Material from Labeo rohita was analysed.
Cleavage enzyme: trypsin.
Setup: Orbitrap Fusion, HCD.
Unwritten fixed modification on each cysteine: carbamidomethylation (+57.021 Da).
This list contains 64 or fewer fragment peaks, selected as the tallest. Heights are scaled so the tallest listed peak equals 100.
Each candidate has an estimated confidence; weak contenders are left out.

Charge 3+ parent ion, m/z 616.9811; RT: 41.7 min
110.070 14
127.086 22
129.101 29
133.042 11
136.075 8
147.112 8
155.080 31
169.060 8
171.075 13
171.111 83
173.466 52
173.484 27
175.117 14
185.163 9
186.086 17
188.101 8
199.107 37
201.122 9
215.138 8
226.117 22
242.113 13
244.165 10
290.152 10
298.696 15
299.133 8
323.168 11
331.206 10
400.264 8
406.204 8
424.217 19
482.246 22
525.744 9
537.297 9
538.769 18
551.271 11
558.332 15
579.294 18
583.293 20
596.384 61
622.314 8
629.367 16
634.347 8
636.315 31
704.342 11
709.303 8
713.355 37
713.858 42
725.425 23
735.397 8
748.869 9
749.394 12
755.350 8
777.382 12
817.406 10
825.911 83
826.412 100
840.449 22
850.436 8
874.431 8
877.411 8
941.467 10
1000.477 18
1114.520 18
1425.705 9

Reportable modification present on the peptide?
No, none to report.

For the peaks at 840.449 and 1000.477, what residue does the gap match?
The difference is 160.028, which corresponds to cysteine (C) with carbamidomethylation, residue mass 160.031.

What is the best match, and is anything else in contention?
TPPGAPTINCDEPVRPK
Probability: 99%
Competing matches: n/a

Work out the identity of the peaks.
y1 +K	147.112
y2 +P	244.165
y3 +R	400.264
y5 +PV	596.384
y5²⁺	298.696
y6 +E	725.425
y7 +D	840.449
y8 +C	1000.477
y9 +N	1114.520
y12 +PTI	1425.705
y12²⁺	713.355
y13²⁺ +A	748.869
y14²⁺ +G	777.382
y15²⁺ +P	825.911
y16²⁺ +P	874.431
y16³⁺	583.293
b2 +TP	199.107
b5 +PGA	424.217
b7 +PT	622.314
b8 +I	735.397
y1-H2O	129.101
y12-H2O²⁺	704.342
y15-NH3²⁺	817.406
b5-H2O	406.204
a2	171.111
internal PG-CO	127.086
internal PG	155.080
internal TI	215.138
internal PGA	226.117
internal PPGA	323.168
internal PGAPTI	537.297
imm. C(cam)	133.042
y12²⁺ iso1	713.858
y15²⁺ iso1	826.412